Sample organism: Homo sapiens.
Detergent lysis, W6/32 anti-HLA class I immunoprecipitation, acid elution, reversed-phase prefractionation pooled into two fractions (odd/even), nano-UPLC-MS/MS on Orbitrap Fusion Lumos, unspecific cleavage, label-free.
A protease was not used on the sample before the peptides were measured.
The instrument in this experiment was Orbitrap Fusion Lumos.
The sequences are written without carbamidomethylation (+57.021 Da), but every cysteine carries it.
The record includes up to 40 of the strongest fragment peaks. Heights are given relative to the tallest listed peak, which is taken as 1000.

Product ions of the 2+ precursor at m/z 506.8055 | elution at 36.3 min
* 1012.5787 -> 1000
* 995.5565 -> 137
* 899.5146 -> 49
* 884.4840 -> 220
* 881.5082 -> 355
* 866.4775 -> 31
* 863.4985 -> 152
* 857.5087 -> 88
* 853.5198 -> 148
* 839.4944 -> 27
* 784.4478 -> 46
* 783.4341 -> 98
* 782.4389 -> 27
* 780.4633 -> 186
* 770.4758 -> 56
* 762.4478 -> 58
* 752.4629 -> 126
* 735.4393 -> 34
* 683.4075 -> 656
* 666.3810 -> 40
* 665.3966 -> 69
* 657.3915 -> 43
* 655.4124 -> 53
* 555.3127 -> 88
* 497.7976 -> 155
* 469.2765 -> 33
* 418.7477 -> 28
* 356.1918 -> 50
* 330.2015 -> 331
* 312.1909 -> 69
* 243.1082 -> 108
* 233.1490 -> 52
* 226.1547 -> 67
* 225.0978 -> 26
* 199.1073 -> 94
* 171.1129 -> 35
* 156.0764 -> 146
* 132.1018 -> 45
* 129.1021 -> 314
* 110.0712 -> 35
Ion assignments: 132.1018 is y1, 171.1129 is internal PT-CO, 199.1073 is internal PT, 226.1547 is b2, 233.1490 is y2, 312.1909 is y3-H2O, 330.2015 is y3, 497.7976 is prec-H2O++, 555.3127 is internal PVISAS, 655.4124 is a7, 665.3966 is b7-H2O, 666.3810 is b7-NH3, 683.4075 is b7, 752.4629 is a8, 762.4478 is b8-H2O, 780.4633 is b8, 863.4985 is b9-H2O, 881.5082 is b9
Candidate sequences:
- KPVISASPTI - toss-up, 60%
- KPKETVPTL - long shot, 25%
More than one sequence is compatible with the scan.
Neutral mass: 1011.596 Da
Likely co-fragmented peptide: KTSNLLLSH (2+, m/z 506.79): 156.0764 is y1, 243.1082 is y2, 356.1918 is y3, 469.2765 is y4, 657.3915 is b6, 770.4758 is b7, 783.4341 is y7, 857.5087 is b8, 884.4840 is y8